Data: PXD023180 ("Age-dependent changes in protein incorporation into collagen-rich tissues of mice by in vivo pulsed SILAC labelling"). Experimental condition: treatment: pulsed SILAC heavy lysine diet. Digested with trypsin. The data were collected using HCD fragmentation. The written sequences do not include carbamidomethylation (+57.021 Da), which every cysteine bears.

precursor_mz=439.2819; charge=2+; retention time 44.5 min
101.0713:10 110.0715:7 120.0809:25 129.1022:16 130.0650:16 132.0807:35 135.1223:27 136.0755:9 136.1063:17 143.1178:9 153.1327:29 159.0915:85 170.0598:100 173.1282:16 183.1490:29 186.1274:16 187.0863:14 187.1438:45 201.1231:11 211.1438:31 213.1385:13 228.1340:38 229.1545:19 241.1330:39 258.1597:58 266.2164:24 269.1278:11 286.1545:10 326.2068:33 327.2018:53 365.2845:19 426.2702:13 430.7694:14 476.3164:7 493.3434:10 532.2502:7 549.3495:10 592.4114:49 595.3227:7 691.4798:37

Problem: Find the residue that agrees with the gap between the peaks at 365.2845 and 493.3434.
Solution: With a residue mass of 128.0586, glutamine (Q) matches the gap of 128.0589.

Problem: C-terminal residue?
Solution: Lysine, written K.

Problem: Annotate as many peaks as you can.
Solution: y1 (153.13) | y2 (266.22) | y3 (365.28) | y4 (493.34) | y5 (592.41) | y6 (691.48) | b2 (286.15) | y1-H2O (135.12) | y1-NH3 (136.11) | y4-NH3 (476.32) | b5-NH3 (595.32) | a2 (258.16) | p-NH3++ (430.77) | int VVQ (327.20) | int VVQV (426.27) | imm(Q) (101.07) | imm(W) (159.09)

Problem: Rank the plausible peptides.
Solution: WVVQVLK[Label:13C(6)]
Reliability: firm, 99%

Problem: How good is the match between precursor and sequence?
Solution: The error is -4.1 ppm, given a calculated m/z of 439.2837.

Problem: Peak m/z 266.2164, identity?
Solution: The peak at m/z 266.2164 comes from y2, that is, the last 2 residues (LK), charge 1+.

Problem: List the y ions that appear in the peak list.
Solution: y1, y2, y3, y4, y5 and y6.